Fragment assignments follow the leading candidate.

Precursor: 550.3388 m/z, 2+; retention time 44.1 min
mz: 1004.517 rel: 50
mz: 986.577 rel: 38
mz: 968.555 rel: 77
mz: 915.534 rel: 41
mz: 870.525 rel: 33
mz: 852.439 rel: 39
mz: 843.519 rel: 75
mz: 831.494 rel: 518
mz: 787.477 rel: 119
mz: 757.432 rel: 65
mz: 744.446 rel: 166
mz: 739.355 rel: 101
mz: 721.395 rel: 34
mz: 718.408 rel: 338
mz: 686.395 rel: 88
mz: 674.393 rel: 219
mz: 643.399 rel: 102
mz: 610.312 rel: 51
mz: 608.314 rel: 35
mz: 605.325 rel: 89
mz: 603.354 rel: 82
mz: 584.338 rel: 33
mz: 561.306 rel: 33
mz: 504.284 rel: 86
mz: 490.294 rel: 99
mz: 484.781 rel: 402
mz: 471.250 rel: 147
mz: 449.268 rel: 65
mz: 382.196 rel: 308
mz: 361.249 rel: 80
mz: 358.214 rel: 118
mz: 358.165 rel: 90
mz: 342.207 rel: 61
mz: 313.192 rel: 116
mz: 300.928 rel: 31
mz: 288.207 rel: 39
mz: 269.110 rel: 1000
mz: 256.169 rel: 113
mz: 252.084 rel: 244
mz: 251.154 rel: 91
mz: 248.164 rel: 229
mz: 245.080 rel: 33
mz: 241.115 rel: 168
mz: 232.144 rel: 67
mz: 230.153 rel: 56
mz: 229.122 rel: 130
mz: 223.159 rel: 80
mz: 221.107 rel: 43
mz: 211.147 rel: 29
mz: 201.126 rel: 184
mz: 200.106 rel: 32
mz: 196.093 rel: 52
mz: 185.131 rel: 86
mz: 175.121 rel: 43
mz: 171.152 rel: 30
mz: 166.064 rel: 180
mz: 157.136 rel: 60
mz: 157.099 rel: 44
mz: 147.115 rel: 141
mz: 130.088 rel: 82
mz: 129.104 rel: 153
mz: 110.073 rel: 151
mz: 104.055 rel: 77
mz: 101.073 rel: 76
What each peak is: [(101.073, "imm Q"), (157.136, "a2"), (175.121, "y1"), (185.131, "b2"), (288.207, "y2"), (313.192, "b3"), (449.268, "y8-H2O²⁺"), (504.284, "y4"), (603.354, "y5"), (674.393, "y6"), (787.477, "y7"), (915.534, "y8"), (986.577, "y9")]
Hits:
* IAQIAVSELR: 90%
Modifications: none | Chemical formula: C48H86N14O15 | Calculated mass: 1098.6397 Da | Share of listed intensity explained: 14% | Cleavages seen: 8 of 9 | Protein match: NH(3)-dependent NAD(+) synthetase (nadE, A0A2X0S8M6) | Organism: Brochothrix thermosphacta | Order not fixed by the main ion series: S7-E8
Further peaks fit a co-eluting peptide: MHILDEITK/2 at m/z 550.30, with y1 147.115, y2 248.164, b2 269.110, y3 361.249, b3 382.196, y4 490.294, y5 605.325, b5 610.312, y6 718.408, b6 739.355, y7 831.494, b7 852.439, y8 968.555

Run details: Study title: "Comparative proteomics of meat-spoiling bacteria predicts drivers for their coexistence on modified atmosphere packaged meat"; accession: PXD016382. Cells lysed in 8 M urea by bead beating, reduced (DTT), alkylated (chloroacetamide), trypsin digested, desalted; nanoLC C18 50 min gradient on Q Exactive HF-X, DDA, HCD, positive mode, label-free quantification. Protease: trypsin. Fragment spectra were generated by HCD and measured on Q Exactive HF-X.